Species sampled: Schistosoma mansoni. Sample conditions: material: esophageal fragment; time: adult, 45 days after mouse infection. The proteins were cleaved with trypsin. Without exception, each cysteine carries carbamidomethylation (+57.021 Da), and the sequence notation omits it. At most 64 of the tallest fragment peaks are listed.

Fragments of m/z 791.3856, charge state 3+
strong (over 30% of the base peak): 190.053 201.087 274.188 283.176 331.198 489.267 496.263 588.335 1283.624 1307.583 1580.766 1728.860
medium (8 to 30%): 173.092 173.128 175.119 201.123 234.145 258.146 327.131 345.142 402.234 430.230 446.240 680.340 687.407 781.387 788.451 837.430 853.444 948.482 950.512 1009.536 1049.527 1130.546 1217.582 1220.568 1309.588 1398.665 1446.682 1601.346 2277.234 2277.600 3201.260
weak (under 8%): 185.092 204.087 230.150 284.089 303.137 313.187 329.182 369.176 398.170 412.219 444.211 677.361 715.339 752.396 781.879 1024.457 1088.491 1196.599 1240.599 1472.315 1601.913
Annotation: 234.15 -> y_2, 331.20 -> y_3, 402.23 -> y_4, 489.27 -> y_5, 588.34 -> y_6, 687.41 -> y_7, 788.45 -> y_8, 948.48 -> y_9, 1049.53 -> y_10, 1196.60 -> y_11, 1283.62 -> y_12, 1446.68 -> y_13, 1728.86 -> y_16, 201.09 -> b_2, 345.14 -> b_4, 313.19 -> y_3-18, 715.34 -> y_13-17(2+), 327.13 -> b_4-18, 173.09 -> a_2, 173.13 -> TV-28 internal, 185.09 -> PS internal, 201.12 -> TV internal, 258.15 -> SGI internal, 283.18 -> PGK internal, 329.18 -> SGIA internal, 398.17 -> YSF internal, 446.24 -> PGKY internal, 680.34 -> PGKYSF internal
Best candidate: AESGIADPGKYSFTCTVVSAPSK
Confidence in the match: 0.99
PTMs: only the fixed ones; Formula: C103H162N26O36S; Theoretical neutral mass: 2371.1366 Da; Matched intensity: 57%; Backbone bonds with an ion: 15 of 22; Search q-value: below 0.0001; Residues the ladder does not order: A1-E2, S3-G4, I5-D7, P8-K10, S22-K23